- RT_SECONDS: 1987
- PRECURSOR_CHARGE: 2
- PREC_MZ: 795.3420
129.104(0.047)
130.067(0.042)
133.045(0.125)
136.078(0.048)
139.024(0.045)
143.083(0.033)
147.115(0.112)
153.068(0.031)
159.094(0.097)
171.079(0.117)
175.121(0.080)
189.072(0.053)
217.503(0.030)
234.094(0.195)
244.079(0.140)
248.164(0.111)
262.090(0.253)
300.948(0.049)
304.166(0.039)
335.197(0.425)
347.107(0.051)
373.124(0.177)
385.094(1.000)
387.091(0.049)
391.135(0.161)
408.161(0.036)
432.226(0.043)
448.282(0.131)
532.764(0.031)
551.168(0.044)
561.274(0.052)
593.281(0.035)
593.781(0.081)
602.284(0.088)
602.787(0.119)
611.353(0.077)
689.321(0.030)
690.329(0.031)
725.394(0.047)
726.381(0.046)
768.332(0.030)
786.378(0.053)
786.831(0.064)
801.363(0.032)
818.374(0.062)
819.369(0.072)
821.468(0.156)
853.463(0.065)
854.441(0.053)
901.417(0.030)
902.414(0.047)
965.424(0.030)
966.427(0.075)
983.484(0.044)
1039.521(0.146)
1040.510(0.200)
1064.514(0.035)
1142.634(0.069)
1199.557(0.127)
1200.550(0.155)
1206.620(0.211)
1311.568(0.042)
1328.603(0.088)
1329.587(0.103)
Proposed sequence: C(+57.02)TEC(+57.02)GEQNYISTK (prob. 99%)
Formula: C63H100N18O26S2; Bond coverage: 9 of 12; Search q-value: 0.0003; Protein: Large ribosomal subunit protein bL33 (rpmG, A0A1D2L7K7); Location: 9-21; Precursor neutral mass: 1588.669 Da; Order not shown by the fragments: C1-T2, G5-Q7
Matched peaks: y1-H2O at 129.104; a1 at 133.045; Y immonium at 136.078; y1 at 147.115; a2 at 234.094; b2-H2O at 244.079; y2 at 248.164; b2 at 262.090; y3 at 335.197; internal-EC(+57.02)G at 347.107; b3-H2O at 373.124; b3 at 391.135; y4 at 448.282; b4 at 551.168; y5 at 611.353; y6 at 725.394; parent-NH3^2+ at 786.831; y9 at 1039.521; y10 at 1199.557; y10 13C at 1200.550; y11-NH3 at 1311.568; y11 at 1328.603

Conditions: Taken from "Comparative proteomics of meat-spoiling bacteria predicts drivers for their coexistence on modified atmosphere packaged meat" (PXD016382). Recorded for this sample: material: bacterial cells; medium: meat simulation medium; time: exponential growth phase. Digestion protease: trypsin. Mass spectrometer Q Exactive HF-X, fragmentation HCD.